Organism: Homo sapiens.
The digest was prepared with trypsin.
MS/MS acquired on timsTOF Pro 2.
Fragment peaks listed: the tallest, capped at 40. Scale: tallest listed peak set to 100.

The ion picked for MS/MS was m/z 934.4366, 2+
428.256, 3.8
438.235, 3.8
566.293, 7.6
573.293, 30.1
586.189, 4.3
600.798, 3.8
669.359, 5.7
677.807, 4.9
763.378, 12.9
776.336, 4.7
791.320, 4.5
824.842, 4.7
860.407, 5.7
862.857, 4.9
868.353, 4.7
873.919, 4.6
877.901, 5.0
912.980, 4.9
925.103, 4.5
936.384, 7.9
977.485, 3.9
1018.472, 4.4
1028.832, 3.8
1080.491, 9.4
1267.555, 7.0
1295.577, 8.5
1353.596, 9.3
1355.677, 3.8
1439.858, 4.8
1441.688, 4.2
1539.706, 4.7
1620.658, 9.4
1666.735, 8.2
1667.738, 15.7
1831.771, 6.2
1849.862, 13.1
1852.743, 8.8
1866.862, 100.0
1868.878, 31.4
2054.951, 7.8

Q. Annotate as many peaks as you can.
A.
  573.29 y5
  1080.49 y9
  1353.60 y12
  1539.71 y14
  1667.74 y15
  877.90 y16^2+
  428.26 b4
  1018.47 b10
  1295.58 b12

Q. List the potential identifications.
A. ISQVSSGETEYNPTEAR
Posterior probability: 99%

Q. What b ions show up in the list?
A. b4, b10 and b12.

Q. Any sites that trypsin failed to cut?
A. It has none.

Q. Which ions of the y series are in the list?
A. y5, y9, y12, y14, y15 and y16.

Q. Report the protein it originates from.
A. Neurobeachin-like protein 2 (NBEAL2, Q6ZNJ1), residues 2738 to 2754.